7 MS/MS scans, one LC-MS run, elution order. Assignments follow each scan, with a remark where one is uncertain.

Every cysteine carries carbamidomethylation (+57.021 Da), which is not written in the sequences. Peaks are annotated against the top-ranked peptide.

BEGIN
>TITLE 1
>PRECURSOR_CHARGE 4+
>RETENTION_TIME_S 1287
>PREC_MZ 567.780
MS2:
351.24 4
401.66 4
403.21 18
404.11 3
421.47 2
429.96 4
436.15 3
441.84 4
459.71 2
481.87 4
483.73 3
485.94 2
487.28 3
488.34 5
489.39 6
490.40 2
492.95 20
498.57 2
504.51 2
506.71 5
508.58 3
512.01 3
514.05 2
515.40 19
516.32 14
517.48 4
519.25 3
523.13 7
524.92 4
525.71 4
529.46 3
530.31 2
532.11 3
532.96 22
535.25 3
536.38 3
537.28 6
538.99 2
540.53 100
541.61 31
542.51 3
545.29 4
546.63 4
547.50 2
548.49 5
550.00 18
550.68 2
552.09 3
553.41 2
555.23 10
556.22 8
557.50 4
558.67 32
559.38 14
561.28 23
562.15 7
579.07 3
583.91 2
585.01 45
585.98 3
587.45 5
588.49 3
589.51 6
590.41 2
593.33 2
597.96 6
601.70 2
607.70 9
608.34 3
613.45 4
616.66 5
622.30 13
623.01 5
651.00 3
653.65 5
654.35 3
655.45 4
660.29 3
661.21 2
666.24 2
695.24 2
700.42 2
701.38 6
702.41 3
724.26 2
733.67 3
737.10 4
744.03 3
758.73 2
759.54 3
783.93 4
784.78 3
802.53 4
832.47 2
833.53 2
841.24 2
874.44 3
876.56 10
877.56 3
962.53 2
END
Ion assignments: {"403.21": "y3", "404.11": "y3 isotope", "561.28": "b15+++", "585.01": "b16+++", "622.30": "b17+++", "701.38": "y6", "702.41": "y6 isotope", "802.53": "y7", "876.56": "b16++", "962.53": "y8"}
Candidate: TQVHHAMLGTTQCTNAIVER via the M+1 peak - 98%
Modifications: only the fixed ones
Formula: C93H155N31O31S2
Cleavages seen: 6 of 19
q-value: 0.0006

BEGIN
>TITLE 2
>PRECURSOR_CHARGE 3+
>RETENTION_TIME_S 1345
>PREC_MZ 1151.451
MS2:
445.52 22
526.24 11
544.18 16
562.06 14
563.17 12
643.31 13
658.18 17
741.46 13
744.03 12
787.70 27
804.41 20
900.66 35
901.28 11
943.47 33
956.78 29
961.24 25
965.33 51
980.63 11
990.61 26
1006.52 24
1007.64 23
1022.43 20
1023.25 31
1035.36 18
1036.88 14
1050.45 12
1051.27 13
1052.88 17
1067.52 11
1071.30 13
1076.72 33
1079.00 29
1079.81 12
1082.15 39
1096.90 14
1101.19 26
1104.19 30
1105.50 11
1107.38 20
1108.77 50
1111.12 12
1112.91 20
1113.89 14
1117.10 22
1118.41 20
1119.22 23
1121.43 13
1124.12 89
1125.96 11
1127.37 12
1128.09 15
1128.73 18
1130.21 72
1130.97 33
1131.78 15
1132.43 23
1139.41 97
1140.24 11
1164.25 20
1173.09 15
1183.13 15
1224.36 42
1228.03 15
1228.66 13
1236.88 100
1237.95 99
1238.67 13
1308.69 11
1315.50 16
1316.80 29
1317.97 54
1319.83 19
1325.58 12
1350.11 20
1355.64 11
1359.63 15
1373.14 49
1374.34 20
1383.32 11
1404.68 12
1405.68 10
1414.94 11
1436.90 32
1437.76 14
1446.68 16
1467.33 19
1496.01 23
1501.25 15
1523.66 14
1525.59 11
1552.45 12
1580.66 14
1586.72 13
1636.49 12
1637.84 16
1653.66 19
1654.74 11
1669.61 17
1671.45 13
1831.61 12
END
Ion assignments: {"445.52": "y4", "787.70": "y7-NH3 or y14++", "900.66": "y16++", "965.33": "y17++", "1076.72": "b9", "1108.77": "y20++ or b19++", "1236.88": "y11", "1446.68": "b25++", "1523.66": "b13"}
Candidate: ESSEEQECPCGDDEPESHIDDSDM[Oxidation]PDGLKK via the M+1 peak - 98%
Modifications: oxidation on M24
Formula: C135H207N37O63S3
Cleavages seen: 6 of 29
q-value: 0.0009

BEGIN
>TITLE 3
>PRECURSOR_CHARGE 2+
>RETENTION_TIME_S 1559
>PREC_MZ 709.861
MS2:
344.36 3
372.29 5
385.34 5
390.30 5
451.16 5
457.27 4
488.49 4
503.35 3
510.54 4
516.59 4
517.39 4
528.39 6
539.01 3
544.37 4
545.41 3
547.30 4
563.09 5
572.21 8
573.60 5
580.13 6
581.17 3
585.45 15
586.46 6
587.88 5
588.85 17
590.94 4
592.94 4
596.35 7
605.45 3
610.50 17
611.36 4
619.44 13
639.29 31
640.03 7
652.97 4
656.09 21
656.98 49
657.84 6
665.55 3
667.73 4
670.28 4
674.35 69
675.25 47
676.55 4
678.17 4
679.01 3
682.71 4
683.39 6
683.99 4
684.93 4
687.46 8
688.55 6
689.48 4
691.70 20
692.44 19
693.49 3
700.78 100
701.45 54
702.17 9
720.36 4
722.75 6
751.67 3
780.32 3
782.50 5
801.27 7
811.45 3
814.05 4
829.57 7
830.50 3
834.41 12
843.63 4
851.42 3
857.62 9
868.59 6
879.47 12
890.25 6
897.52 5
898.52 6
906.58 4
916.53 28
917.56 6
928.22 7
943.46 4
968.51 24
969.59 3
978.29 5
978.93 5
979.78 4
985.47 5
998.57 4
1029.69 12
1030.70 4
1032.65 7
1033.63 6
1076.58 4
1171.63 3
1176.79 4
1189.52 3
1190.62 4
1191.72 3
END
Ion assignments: {"372.29": "b3-H2O", "385.34": "y3", "390.30": "b3", "503.35": "b4", "585.45": "y5", "586.46": "y5 isotope", "588.85": "y10++", "700.78": "prec-H2O++", "829.57": "y7", "830.50": "y7 isotope", "834.41": "b7", "898.52": "y8-H2O", "916.53": "y8", "917.56": "y8 isotope", "1029.69": "y9", "1030.70": "y9 isotope", "1171.63": "b10", "1176.79": "y10"}
Candidate: ELFLSEN[Deamidated]SIHTK - 98%
Modifications: deamidation on N7
Formula: C63H99N15O22
Cleavages seen: 7 of 11
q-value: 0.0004

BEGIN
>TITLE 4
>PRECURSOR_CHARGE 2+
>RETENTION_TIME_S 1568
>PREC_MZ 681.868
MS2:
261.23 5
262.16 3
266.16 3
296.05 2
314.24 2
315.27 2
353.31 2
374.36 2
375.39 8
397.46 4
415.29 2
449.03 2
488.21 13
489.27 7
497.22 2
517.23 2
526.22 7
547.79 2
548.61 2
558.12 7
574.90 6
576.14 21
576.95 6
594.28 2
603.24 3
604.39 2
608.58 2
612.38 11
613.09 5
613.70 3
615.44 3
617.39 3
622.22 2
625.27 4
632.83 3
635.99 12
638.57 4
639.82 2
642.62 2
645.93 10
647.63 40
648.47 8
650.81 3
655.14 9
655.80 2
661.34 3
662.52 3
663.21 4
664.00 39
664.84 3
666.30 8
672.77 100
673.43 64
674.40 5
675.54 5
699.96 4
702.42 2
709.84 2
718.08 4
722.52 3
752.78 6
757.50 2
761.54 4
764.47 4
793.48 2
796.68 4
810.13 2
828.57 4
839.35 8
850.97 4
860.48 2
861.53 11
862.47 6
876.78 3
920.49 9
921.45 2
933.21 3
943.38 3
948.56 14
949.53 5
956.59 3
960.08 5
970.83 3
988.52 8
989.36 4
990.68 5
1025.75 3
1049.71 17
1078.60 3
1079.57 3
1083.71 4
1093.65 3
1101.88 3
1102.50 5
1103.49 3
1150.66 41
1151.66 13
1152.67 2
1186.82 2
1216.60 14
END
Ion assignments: {"314.24": "b3", "375.39": "y3", "397.46": "b4-H2O", "415.29": "b4", "488.21": "y4", "576.14": "y10++", "662.52": "b6", "672.77": "prec-H2O++", "861.53": "y7", "862.47": "y7 isotope", "948.56": "y8", "949.53": "y8 isotope", "988.52": "b9", "989.36": "b9 isotope", "1049.71": "y9", "1083.71": "b10-H2O", "1150.66": "y10", "1151.66": "y10 isotope", "1216.60": "b11"}
Candidate: VLTTSCNVLLN[Deamidated]K - 95%
Modifications: deamidation on N11
Formula: C58H103N15O20S
Cleavages seen: 8 of 11
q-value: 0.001

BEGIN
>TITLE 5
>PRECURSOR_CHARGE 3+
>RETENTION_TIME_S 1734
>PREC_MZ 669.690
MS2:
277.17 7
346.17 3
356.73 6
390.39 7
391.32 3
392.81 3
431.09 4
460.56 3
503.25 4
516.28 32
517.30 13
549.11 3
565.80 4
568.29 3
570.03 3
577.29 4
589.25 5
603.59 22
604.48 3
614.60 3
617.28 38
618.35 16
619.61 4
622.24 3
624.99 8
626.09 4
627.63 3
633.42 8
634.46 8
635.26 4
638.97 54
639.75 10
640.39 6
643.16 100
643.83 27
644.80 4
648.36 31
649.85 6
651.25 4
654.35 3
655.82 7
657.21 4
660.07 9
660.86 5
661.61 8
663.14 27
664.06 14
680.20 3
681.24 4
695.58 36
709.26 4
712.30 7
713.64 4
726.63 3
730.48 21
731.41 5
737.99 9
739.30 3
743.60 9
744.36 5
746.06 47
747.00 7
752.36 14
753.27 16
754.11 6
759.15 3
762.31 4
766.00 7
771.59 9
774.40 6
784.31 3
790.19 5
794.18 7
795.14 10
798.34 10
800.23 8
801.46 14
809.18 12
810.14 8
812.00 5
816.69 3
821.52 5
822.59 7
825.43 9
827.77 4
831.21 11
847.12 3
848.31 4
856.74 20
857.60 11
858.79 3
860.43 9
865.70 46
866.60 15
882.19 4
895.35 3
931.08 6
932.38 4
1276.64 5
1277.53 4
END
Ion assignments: {"277.17": "b2", "346.17": "y3", "503.25": "b4", "516.28": "y5", "517.30": "y5 isotope", "603.59": "b10++", "617.28": "y6", "618.35": "y6 isotope", "633.42": "y12-H2O++", "638.97": "b11++", "648.36": "b5-H2O", "695.58": "b12++", "730.48": "y7", "731.41": "y7 isotope", "746.06": "b13++", "752.36": "y14++", "774.40": "b14++", "801.46": "y8", "809.18": "y15++", "831.21": "b15++", "860.43": "b7", "865.70": "y16++", "1276.64": "b11", "1277.53": "b11 isotope"}
Candidate: IYLLYGHCGQALTGIQAK via the M+1 peak - 99%
Modifications: only the fixed ones
Formula: C91H144N24O25S
Cleavages seen: 10 of 17
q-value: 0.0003

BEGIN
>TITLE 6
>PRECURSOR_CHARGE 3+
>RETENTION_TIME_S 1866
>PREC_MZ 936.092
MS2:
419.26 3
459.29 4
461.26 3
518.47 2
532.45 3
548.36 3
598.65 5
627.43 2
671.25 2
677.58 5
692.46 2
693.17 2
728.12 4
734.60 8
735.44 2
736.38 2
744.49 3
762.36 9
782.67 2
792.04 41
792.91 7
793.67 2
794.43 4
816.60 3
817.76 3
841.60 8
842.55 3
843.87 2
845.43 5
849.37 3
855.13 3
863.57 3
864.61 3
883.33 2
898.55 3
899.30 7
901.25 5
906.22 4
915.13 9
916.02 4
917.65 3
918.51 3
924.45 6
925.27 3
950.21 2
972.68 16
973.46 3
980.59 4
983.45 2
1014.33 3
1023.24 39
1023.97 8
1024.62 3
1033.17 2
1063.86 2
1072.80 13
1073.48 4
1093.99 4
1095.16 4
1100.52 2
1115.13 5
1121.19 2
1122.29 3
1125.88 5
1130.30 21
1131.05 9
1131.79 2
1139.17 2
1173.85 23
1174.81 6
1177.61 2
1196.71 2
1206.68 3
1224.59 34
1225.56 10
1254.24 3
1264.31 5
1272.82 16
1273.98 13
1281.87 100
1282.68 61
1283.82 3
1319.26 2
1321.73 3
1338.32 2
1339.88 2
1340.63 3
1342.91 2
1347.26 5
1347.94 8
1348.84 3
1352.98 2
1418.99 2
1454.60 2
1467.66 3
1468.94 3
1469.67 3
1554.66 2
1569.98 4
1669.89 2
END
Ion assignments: {"461.26": "b4", "548.36": "b5", "677.58": "y12++", "734.60": "y13++", "762.36": "b7", "792.04": "y14++", "841.60": "y15++", "845.43": "b8-H2O", "863.57": "b8", "915.13": "y16++", "972.68": "y17++", "1023.24": "y18++", "1072.80": "y19++", "1130.30": "y20++", "1173.85": "y21++", "1177.61": "y10-H2O", "1224.59": "b11", "1225.56": "b11 isotope", "1272.82": "y23-H2O++", "1281.87": "y23++", "1347.26": "y24++", "1467.66": "y13"}
Candidate: LMDTSDVTDFVN[Deamidated]NSAYDTPDLDKTK - 65%; LMDTSDVTDFVNN[Deamidated]SAYDTPDLDKTK - 30%
Localization is not certain.

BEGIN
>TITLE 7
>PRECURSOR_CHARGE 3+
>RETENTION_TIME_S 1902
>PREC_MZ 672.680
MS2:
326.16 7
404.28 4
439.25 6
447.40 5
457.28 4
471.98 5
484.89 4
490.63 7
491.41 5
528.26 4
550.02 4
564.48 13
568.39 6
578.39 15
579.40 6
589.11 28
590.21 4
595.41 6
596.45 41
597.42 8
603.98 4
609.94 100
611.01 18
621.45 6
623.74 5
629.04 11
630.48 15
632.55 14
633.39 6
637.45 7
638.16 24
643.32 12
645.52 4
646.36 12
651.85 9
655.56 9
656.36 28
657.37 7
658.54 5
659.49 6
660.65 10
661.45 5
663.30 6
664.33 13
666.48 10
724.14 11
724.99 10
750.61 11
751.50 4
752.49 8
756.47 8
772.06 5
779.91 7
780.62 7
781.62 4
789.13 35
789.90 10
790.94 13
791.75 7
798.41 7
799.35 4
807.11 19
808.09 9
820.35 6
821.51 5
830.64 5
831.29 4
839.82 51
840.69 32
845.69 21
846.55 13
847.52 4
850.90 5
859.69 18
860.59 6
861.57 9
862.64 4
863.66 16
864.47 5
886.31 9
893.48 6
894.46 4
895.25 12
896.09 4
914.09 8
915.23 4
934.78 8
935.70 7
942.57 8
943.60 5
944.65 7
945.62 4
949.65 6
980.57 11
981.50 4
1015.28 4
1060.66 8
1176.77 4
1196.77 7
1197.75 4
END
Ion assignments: {"326.16": "b3", "457.28": "y3", "568.39": "b5", "589.11": "y9++", "609.94": "y15+++", "629.04": "y16+++", "630.48": "b12++", "632.55": "y10++", "643.32": "y4", "666.48": "prec-H2O+++", "752.49": "b7", "756.47": "y5", "789.13": "y13++", "845.69": "y14++", "861.57": "b15++", "893.48": "y6", "914.09": "y15++", "942.57": "y16++", "980.57": "y7", "981.50": "y7 isotope", "1176.77": "y9"}
Candidate: MGHIELASPVSHIWYFK via the M+1 peak - 99%
Modifications: none
Formula: C96H139N23O23S
Cleavages seen: 13 of 16
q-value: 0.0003

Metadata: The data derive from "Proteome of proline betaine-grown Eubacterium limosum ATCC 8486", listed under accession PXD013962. Sample: Eubacterium limosum. Experimental condition: strain: ATCC 8486; material: cells; medium: defined medium with 50 mM proline betaine; treatment: growth substrate proline betaine. Cleaved with trypsin. The instrument in this experiment was Orbitrap Fusion. MS2 resolution: low (0.5 m/z tolerance).